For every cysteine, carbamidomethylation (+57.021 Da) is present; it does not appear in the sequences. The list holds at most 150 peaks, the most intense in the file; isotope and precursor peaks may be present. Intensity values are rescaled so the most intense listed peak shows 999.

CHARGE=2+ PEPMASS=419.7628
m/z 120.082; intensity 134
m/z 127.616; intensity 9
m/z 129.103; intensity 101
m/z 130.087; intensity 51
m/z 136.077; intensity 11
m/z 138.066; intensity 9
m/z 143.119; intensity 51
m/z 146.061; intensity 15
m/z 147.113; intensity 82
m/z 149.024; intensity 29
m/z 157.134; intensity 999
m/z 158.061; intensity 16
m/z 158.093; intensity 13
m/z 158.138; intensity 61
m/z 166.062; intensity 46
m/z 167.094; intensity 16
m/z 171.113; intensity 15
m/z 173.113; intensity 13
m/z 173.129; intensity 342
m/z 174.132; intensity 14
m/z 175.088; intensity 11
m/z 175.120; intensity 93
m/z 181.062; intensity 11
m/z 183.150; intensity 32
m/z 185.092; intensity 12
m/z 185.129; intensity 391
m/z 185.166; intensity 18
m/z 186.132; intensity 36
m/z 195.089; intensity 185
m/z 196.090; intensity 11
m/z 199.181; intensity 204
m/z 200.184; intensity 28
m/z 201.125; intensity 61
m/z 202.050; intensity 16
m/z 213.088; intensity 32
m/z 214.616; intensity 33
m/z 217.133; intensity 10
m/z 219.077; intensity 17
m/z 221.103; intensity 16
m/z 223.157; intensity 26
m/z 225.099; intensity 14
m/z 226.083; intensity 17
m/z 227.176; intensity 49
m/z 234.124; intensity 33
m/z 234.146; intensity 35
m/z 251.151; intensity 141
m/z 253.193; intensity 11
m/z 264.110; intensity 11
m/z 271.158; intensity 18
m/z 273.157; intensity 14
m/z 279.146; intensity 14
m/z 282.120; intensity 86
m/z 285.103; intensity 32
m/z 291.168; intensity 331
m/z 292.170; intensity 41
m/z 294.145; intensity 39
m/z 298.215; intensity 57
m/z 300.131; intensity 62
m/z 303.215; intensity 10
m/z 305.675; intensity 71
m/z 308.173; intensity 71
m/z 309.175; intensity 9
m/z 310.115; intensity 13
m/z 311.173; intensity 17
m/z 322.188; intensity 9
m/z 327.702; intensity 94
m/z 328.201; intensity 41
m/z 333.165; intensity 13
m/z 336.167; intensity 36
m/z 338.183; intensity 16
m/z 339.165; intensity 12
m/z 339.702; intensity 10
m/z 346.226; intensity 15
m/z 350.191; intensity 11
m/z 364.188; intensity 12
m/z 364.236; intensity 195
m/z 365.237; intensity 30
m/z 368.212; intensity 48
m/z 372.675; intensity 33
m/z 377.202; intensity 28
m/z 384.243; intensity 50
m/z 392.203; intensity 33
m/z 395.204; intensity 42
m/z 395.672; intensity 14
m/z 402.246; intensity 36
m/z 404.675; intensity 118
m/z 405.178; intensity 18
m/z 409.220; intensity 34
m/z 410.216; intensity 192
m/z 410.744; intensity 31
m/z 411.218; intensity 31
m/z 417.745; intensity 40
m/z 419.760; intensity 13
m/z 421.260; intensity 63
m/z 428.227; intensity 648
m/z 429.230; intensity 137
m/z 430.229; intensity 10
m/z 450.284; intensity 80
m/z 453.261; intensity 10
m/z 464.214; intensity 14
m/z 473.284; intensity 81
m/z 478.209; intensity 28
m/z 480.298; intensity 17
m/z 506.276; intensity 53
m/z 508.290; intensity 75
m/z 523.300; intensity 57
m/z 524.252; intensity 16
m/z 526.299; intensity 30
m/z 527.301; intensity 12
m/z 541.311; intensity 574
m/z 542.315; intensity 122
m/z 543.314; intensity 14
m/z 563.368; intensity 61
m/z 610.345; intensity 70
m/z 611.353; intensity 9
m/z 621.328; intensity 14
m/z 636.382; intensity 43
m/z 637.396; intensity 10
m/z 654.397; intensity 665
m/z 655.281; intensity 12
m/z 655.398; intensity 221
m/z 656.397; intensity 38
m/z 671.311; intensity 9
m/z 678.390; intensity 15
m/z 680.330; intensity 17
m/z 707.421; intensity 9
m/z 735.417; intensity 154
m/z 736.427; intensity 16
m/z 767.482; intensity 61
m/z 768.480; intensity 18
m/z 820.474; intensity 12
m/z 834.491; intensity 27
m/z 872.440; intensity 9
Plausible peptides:
#1 ALIIHGSK - 99%
Mods: none; Intensity explained: 70%; Bonds covered: 7 of 7; Measured neutral mass: 837.511 Da; Cleavage: one end was not made by the enzyme; Stretches of unproven order: none
Assigned peaks:
129.103 y1-H2O
130.087 y1-NH3
147.113 y1
157.134 a2
158.138 a2 M+1
167.094 int. HG-CO
185.129 b2
186.132 b2 M+1
195.089 int. HG
196.090 int. HG M+1
199.181 int. LI-CO
200.184 int. LI-CO M+1
214.616 y4^2
223.157 int. IH-CO
227.176 int. LI
234.146 y2
251.151 int. IH
264.110 int. HGS-H2O
271.158 y5^2
273.157 y3-H2O
282.120 int. HGS
291.168 y3
292.170 y3 M+1
298.215 b3
308.173 int. IHG
309.175 int. IHG M+1
327.702 y6^2
328.201 y6^2 M+1
364.236 int. IIH
365.237 int. IIH M+1
384.243 y7^2
395.204 int. IHGS
410.216 y4-H2O
411.218 y4-H2O M+1
419.760 p^2
421.260 int. IIHG
428.227 y4
429.230 y4 M+1
430.229 y4 M+2
523.300 y5-H2O
541.311 y5
542.315 y5 M+1
543.314 y5 M+2
636.382 y6-H2O
654.397 y6
655.398 y6 M+1
656.397 y6 M+2
767.482 y7
768.480 y7 M+1

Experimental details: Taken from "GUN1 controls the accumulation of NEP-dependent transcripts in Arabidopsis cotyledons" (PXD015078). The specimen is from Arabidopsis thaliana. Sample details: strain: Col-0; genotype: wild type; material: seedlings (cotyledons); treatment: none (no lincomycin); time: 6 days after sowing; extract: soluble protein fraction. Peptides were produced with trypsin as the protease. Mass spectrometer: Q Exactive.